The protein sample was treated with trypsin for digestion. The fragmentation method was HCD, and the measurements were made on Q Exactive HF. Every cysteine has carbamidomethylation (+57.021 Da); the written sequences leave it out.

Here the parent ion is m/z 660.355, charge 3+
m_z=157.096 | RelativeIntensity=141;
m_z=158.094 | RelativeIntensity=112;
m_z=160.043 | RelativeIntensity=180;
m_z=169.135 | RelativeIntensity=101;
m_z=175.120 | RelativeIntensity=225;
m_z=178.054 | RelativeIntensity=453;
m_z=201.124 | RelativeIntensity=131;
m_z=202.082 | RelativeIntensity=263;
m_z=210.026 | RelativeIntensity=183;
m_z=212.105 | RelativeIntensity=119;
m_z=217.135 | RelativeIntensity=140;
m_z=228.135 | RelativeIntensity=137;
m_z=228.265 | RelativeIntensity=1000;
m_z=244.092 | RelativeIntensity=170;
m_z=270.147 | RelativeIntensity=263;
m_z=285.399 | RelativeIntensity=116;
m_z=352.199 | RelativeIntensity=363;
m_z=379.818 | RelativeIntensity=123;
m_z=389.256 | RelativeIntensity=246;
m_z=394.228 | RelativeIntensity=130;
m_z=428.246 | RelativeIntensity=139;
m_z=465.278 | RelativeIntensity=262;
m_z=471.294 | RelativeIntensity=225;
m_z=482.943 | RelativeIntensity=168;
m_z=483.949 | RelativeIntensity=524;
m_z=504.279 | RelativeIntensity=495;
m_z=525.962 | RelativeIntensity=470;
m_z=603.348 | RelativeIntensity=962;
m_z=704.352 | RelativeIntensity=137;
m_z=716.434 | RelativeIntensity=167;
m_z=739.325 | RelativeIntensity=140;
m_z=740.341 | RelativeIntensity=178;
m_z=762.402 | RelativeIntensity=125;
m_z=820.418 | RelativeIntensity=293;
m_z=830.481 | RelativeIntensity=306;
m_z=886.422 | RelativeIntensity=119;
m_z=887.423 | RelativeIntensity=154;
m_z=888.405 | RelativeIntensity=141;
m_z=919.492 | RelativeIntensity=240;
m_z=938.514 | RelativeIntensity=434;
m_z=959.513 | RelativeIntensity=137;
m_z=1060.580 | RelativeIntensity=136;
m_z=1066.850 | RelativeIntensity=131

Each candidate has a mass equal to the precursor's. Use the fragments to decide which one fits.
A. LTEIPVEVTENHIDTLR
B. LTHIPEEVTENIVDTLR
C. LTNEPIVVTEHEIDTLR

Result: B, LTHIPEEVTENIVDTLR.

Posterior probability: 99%
What each peak is: {"y1 +R": 175.12, "y3 +TL": 389.26, "y4 +D": 504.28, "y5 +V": 603.35, "y6 +I": 716.43, "y7 +N": 830.48, "y8 +E": 959.51, "y9 +T": 1060.58, "b3 +LTH": 352.20, "b4 +I": 465.28, "b7 +PEE": 820.42, "b8 +V": 919.49, "y1-NH3": 158.09}